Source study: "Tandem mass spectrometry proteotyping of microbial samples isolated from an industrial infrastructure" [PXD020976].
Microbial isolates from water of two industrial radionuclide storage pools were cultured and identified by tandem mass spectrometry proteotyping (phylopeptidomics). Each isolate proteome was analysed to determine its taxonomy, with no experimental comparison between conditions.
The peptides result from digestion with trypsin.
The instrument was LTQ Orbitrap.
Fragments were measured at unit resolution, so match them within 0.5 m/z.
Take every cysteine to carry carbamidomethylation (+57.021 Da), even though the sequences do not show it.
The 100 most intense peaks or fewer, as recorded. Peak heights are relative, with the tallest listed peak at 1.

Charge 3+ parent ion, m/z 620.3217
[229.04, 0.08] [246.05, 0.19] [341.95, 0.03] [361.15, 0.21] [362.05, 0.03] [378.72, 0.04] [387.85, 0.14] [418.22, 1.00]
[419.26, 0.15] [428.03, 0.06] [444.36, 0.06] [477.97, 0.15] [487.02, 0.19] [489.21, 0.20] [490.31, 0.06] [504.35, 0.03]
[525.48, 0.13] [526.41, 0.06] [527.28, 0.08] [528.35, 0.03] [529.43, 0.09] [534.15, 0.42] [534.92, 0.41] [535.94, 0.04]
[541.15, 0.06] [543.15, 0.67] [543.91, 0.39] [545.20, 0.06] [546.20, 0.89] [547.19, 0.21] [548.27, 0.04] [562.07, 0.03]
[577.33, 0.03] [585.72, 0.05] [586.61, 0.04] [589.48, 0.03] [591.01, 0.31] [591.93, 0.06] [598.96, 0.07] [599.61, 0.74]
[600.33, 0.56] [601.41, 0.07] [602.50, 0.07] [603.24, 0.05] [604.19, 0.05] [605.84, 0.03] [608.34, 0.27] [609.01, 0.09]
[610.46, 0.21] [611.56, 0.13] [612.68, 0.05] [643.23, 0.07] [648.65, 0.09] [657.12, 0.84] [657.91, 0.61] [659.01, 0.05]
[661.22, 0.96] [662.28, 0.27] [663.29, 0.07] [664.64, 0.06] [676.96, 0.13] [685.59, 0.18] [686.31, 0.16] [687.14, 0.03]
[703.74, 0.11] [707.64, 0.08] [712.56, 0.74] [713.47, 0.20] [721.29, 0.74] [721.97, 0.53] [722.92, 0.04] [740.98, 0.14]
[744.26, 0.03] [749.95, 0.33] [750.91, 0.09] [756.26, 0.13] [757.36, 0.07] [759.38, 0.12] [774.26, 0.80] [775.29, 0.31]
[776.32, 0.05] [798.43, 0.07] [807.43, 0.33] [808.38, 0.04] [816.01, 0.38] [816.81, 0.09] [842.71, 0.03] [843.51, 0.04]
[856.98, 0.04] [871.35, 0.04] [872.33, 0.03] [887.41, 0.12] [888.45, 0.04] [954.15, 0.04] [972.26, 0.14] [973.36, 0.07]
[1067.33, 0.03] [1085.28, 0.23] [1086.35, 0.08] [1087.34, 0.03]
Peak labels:
- 246.05: y2
- 361.15: y3
- 418.22: y4
- 489.21: y5
- 546.20: y6
- 661.22: y7
- 774.26: y8
- 387.85: y8++
- 887.41: y9
- 444.36: y9++
- 545.20: y11++
- 759.38: y15++
- 816.01: y16++
- 527.28: b5
- 871.35: b8
- 487.02: b9++
- 543.15: b10++
- 599.61: b11++
- 657.12: b12++
- 686.31: b13++
- 721.29: b14++
- 749.95: b15++
- 807.43: b16++
- 643.23: y7-H2O
- 756.26: y8-H2O
- 676.96: b13-H2O++
- 740.98: b15-H2O++
- 362.05: y3 M+1
- 419.26: y4 M+1
- 490.31: y5 M+1
- 528.35: b5 M+1
- 547.19: y6 M+1
- 662.28: y7 M+1
- 775.29: y8 M+1
- 888.45: y9 M+1
Top hit: VEIGKENTTIIDGAGDAR
Reliability: firm, 99%
Modified residues: none | Chemical formula: C77H131N23O30 | Monoisotopic mass: 1857.9432 Da | Intensity explained: 57% | Bonds covered: 13 of 17 | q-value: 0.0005 | Residues the ladder does not order: V1-E2, G4-K5, E6-N7, A17-R18